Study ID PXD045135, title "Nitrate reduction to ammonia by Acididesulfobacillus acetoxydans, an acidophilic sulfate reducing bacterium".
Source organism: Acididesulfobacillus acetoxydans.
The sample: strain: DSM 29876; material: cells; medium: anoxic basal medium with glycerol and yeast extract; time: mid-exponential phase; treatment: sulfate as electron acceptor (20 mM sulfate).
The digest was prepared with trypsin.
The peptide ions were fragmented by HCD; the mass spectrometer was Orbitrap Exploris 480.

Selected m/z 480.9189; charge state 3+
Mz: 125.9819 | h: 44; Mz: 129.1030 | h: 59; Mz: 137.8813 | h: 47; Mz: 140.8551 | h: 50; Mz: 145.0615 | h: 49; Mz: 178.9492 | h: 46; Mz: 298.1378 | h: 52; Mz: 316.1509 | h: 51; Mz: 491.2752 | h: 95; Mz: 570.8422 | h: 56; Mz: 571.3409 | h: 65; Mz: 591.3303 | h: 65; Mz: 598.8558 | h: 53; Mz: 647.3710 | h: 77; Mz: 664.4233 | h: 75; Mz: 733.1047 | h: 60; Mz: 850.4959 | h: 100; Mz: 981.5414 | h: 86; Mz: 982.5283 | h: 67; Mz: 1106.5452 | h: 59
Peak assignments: 664.4233 y5+ | 850.4959 y6+ +W | 981.5414 y7+ +M | 491.2752 y7++ | 591.3303 y9++ +SI | 145.0615 b2+ +GS | 316.1509 internal DSI
Top hit: GSDSIMWTLKFR
Probability correct: 90%
Elemental formula: C65H101N17O18S
Protein: Adenylyl-sulfate reductase (DEACI_0464, A0A8S0Y1R2)
Taxon: Acididesulfobacillus acetoxydans